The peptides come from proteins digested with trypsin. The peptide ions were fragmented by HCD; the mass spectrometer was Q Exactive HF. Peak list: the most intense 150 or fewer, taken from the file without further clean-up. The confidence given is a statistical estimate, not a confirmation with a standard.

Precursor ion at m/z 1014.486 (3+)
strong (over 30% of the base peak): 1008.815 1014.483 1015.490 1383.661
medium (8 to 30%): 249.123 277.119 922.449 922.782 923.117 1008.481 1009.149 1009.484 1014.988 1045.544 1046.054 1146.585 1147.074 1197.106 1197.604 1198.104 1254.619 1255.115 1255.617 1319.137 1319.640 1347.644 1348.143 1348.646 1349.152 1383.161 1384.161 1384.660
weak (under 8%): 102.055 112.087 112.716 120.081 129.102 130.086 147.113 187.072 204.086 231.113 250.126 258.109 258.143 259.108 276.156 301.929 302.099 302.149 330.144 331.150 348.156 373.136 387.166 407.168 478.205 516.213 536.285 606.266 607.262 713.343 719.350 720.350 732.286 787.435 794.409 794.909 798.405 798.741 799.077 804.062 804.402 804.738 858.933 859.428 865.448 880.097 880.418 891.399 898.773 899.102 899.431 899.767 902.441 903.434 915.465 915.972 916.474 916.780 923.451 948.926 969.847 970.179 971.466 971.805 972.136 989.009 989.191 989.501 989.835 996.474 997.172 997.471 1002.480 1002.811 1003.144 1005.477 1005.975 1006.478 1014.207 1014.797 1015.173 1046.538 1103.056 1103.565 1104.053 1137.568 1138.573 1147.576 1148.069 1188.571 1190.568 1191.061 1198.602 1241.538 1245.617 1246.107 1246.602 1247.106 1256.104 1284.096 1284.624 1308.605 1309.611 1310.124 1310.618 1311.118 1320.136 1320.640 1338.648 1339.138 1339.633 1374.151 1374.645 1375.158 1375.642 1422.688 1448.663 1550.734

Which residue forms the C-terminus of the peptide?
The residue is lysine (K).

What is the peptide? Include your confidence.
EFAGEDTSDLFLEERETALRQAQEEK
Confidence: confident, 99%
Other possibilities: none found

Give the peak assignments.
102.055 a1
112.087 Imm-R-NH3
120.081 Imm-F
129.102 y1-H2O
130.086 y1-NH3
147.113 y1
187.072 int. GE
249.123 a2
250.126 a2 iso1
258.109 int. QE
258.143 y2-H2O
259.108 b2-H2O
276.156 y2
277.119 b2
302.099 int. GED
330.144 b3-H2O
331.150 b3-H2O iso1
348.156 b3
373.136 int. AGED
387.166 b4-H2O
516.213 b5-H2O
732.286 b7-H2O
794.409 y13^2
794.909 y13^2 iso1
858.933 y14^2
859.428 y14^2 iso1
898.773 y23^3
899.102 y23^3 iso1
899.431 y23^3 iso2
899.767 y23^3 iso3
915.465 y15^2
915.972 y15^2 iso1
916.474 y15^2 iso2
922.449 y24^3
922.782 y24^3 iso1
923.117 y24^3 iso2
923.451 y24^3 iso3
971.466 y25^3
971.805 y25^3 iso1
972.136 y25^3 iso2
989.009 y16^2
1008.481 parent-H2O^3
1008.815 parent-H2O^3 iso1
1009.149 parent-H2O^3 iso2
1009.484 parent-H2O^3 iso3
1014.483 parent^3
1045.544 y17^2
1046.054 y17^2 iso1
1103.056 y18^2
1103.565 y18^2 iso1
1137.568 y19-H2O^2
1146.585 y19^2
1188.571 y20-NH3^2
1197.106 y20^2
1197.604 y20^2 iso1
1198.104 y20^2 iso2
1198.602 y20^2 iso3
1245.617 y21-H2O^2
1254.619 y21^2
1255.115 y21^2 iso1
1255.617 y21^2 iso2
1319.137 b23^2
1319.640 b23^2 iso1
1320.136 b23^2 iso2
1320.640 b23^2 iso3
1338.648 y23-H2O^2
1339.138 y23-H2O^2 iso1
1339.633 y23-H2O^2 iso2
1347.644 y23^2
1348.143 y23^2 iso1
1348.646 y23^2 iso2
1349.152 y23^2 iso3
1374.151 y24-H2O^2
1374.645 y24-H2O^2 iso1
1375.158 y24-H2O^2 iso2
1383.161 y24^2
1383.661 y24^2 iso1
1384.161 y24^2 iso2
1384.660 y24^2 iso3